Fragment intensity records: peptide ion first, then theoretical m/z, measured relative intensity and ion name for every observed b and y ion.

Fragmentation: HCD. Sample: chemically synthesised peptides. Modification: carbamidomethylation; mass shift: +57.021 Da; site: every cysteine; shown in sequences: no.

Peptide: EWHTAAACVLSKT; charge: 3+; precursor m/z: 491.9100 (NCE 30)
120.066 689 y1
224.642 90 y4++
248.160 310 y2
335.193 539 y3
354.191 210 y6++
448.277 999 y4
453.188 160 b3
464.193 100 b8++
547.345 500 y5
625.273 160 b5
696.310 310 b6
707.376 559 y6
767.347 410 b7
927.378 280 b8

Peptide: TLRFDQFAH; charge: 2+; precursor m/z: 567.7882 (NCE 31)
156.077 999 y1
215.139 30 b2
227.114 200 y2
371.240 30 b3
374.182 40 y3
381.201 50 b6++
454.735 20 b7++
460.722 10 y7++
502.241 30 y4
633.336 170 b5
761.394 180 b6
764.336 30 y6
908.462 180 b7
979.500 519 b8

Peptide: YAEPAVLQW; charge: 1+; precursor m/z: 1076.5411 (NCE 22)
333.156 90 y2
364.150 20 b3
446.240 50 y3
532.240 110 b5
545.308 70 y4
631.309 759 b6
713.398 999 y6
744.393 969 b7
842.441 210 y7
872.451 989 b8